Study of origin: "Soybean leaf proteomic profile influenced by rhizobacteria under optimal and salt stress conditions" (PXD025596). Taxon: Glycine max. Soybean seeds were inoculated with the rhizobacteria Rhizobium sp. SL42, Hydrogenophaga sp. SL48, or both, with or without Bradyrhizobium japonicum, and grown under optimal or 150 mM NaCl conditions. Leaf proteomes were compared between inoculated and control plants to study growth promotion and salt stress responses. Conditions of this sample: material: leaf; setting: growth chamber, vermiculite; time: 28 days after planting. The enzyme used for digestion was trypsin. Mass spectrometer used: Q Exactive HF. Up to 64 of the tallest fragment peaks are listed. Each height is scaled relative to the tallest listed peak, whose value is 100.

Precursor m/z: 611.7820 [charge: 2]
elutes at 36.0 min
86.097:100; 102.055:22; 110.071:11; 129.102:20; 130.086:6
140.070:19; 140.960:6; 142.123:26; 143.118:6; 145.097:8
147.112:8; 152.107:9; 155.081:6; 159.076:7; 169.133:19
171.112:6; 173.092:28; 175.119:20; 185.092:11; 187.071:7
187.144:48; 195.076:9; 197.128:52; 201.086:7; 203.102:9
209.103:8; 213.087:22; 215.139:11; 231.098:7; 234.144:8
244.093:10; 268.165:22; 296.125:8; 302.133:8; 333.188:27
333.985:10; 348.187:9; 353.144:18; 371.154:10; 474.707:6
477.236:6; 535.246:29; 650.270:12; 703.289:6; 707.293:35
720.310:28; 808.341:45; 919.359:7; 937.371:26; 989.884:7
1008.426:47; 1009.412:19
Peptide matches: {"LTAETGDSDSAR": 0.99}
Modified residues: none
Elemental formula: C47H79N15O23
Monoisotopic mass: 1221.5473 Da
Matched intensity: 62%
Bond coverage: 7 of 11
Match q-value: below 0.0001
Assignments: 175.119 = y1, 333.188 = y3, 535.246 = y5, 650.270 = y6, 707.293 = y7, 808.341 = y8, 1008.426 = y10, 215.139 = b2, 197.128 = b2-H2O, 268.165 = b3-H2O, 187.144 = a2, 145.097 = int. TA-CO, 155.081 = int. TA-H2O, 159.076 = int. TG, 173.092 = int. TA, 201.086 = int. AE, 203.102 = int. ET-CO, 213.087 = int. ET-H2O, 231.098 = int. ET, 302.133 = int. TAE, 86.097 = immonium L/I, 102.055 = immonium E